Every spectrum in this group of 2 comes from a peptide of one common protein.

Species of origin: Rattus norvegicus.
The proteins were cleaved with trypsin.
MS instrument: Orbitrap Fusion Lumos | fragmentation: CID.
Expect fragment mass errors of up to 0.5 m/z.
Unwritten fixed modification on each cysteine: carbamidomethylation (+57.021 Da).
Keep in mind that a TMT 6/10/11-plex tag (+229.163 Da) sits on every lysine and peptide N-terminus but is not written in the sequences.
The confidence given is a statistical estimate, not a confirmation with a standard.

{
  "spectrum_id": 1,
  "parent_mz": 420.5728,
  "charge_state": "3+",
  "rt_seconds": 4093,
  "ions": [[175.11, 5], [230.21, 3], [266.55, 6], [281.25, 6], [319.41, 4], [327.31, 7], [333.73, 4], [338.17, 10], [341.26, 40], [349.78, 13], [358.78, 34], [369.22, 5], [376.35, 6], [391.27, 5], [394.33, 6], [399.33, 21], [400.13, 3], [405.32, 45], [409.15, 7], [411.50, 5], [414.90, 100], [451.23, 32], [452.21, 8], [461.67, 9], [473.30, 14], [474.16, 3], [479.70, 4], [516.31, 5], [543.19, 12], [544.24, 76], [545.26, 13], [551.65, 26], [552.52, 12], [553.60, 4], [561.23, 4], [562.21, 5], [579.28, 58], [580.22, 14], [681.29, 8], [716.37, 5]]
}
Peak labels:
175.11	y(1) +R
338.17	y(2) +Y
451.23	y(3) +I
579.28	y(4) +Q
716.37	y(5) +H
358.78	y(5)^2+
394.33	y(6)^2+ +A
473.30	b(3) +GSV
544.24	b(4) +A
681.29	b(5) +H
341.26	b(5)^2+
405.32	b(6)^2+ +Q
461.67	b(7)^2+ +I
543.19	b(8)^2+ +Y
414.90	prec-18^3+
452.21	y(3) iso1
474.16	b(3) iso1
545.26	b(4) iso1
580.22	y(4) iso1
Plausible peptides:
1. GSVAHQIYR [very high]

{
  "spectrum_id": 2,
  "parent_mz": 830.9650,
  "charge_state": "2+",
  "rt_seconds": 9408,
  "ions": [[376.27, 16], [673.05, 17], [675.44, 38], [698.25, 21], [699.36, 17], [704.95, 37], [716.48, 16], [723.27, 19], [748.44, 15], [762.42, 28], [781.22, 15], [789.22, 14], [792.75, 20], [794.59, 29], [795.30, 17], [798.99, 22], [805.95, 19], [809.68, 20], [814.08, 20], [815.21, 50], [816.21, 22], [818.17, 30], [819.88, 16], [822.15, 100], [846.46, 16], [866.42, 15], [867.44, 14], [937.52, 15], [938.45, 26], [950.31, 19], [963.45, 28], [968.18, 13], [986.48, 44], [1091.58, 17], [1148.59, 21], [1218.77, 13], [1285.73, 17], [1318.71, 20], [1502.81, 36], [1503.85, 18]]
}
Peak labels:
376.27	y(1) +K
675.44	y(4) +PMA
846.46	y(6) +GN
1091.58	y(8) +NM
1148.59	y(9) +G
1318.71	y(11) +GL
986.48	b(8)
1285.73	b(11) +PMA
822.15	prec-18^2+
Plausible peptides:
1. IGLGNMGNPMAK [very high]

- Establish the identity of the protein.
  3-hydroxyisobutyrate dehydrogenase, mitochondrial (Hibadh, P29266).

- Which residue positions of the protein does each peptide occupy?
  IGLGNMGNPMAK (44-55), GSVAHQIYR (302-310).

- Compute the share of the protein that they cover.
  Together they cover 21 out of 335 residues (6%).